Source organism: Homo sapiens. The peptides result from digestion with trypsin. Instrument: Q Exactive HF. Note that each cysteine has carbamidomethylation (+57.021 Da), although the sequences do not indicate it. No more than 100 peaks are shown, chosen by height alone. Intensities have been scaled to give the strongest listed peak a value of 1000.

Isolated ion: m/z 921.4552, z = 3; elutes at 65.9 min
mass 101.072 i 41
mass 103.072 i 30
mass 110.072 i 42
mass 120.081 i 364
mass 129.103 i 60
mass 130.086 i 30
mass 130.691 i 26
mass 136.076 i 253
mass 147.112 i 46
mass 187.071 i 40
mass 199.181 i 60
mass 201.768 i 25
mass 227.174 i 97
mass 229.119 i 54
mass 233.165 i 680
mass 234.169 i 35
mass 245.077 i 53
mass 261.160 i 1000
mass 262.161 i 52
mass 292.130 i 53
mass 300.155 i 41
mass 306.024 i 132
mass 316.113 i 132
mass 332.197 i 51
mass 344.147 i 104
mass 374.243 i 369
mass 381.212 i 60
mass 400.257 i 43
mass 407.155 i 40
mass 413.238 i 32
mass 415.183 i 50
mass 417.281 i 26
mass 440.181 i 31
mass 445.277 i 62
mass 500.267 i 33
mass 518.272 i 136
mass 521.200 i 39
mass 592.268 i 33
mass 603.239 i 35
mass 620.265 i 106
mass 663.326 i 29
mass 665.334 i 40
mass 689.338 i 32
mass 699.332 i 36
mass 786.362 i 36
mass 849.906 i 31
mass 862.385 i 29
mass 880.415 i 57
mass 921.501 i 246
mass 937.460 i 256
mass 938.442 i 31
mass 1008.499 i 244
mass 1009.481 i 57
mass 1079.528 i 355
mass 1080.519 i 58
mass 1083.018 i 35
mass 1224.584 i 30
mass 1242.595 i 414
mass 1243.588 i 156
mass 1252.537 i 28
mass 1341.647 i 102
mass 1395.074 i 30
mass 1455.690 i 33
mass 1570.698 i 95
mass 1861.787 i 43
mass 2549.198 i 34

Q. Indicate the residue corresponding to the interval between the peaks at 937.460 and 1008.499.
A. Taking the difference yields 71.039, in agreement with alanine (A), residue mass 71.037.

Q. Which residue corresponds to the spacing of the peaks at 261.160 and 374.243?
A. The gap equals 113.083 and corresponds to leucine or isoleucine (L/I), which has a residue mass of 113.084.

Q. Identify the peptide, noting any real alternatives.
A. LFLLADEVYQDNVYAAGSQFHSFK [99%]

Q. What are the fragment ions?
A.
* 101.072 = immonium Q
* 110.072 = immonium H
* 120.081 = immonium F
* 129.103 = y1-H2O+
* 130.086 = y1-NH3+
* 136.076 = immonium Y
* 147.112 = y1+
* 187.071 = internal AD
* 199.181 = internal LL-CO
* 227.174 = internal LL
* 229.119 = internal EV
* 233.165 = a2+
* 234.169 = a2+ isotope
* 245.077 = internal DE
* 261.160 = b2+
* 262.161 = b2+ isotope
* 292.130 = internal YQ
* 300.155 = internal LAD
* 316.113 = internal ADE
* 344.147 = internal DEV
* 374.243 = b3+
* 381.212 = y3+
* 407.155 = internal YQD
* 413.238 = internal LLAD
* 415.183 = internal ADEV
* 445.277 = internal FLLA
* 500.267 = y4-H2O+
* 518.272 = y4+
* 521.200 = internal YQDN
* 665.334 = y5+
* 849.906 = y15++
* 880.415 = y7+
* 937.460 = y8+
* 1008.499 = y9+
* 1079.528 = y10+
* 1224.584 = y11-H2O+
* 1242.595 = y11+
* 1243.588 = y11+ isotope
* 1341.647 = y12+
* 1455.690 = y13+
* 1570.698 = y14+

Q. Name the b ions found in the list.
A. b2 and b3.